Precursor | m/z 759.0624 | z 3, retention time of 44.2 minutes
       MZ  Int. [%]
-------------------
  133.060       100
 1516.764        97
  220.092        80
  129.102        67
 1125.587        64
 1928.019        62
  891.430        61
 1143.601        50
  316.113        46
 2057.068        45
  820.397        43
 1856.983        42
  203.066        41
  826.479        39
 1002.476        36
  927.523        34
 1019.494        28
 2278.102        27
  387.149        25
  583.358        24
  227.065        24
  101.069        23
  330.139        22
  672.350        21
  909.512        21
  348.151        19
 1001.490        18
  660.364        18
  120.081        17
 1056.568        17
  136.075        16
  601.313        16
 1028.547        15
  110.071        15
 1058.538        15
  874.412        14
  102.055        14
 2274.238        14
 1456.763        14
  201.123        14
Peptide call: KVNQIGSVTESLQAC[Carbamidomethyl]KLAQSN
Confidence: 0.75
Not ruled out: KVNQIGSVTESIQAC[Carbamidomethyl]KLAQSN 0.20
The I/L forms fit the peaks equally well.
Fragment matches (first sequence): y1 133.060, y2 220.092, y3 348.151, y6 660.364, y7 820.397, y8 891.430, y9 1019.494, b5 583.358, b8 826.479, b9 927.523, b10 1056.568, b11 1143.601, b17 1856.983, b18 1928.019, b19++ 1028.547, y2-NH3 203.066, y3-H2O 330.139, y8-NH3 874.412, y9-H2O 1001.490, y9-NH3 1002.476, b9-H2O 909.512, b11-H2O 1125.587, VT internal 201.123, imm(Q) 101.069, imm(E) 102.055

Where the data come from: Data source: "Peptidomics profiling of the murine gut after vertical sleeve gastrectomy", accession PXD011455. Species sampled: Mus musculus. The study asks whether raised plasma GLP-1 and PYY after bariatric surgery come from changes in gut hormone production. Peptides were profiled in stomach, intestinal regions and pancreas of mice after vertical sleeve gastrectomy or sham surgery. Recorded for this sample: extract: 80% acetonitrile supernatant, HLB solid phase extraction, reduced and alkylated peptides. A protease was not used on the sample before the peptides were measured. Note that the instrument was Q Exactive.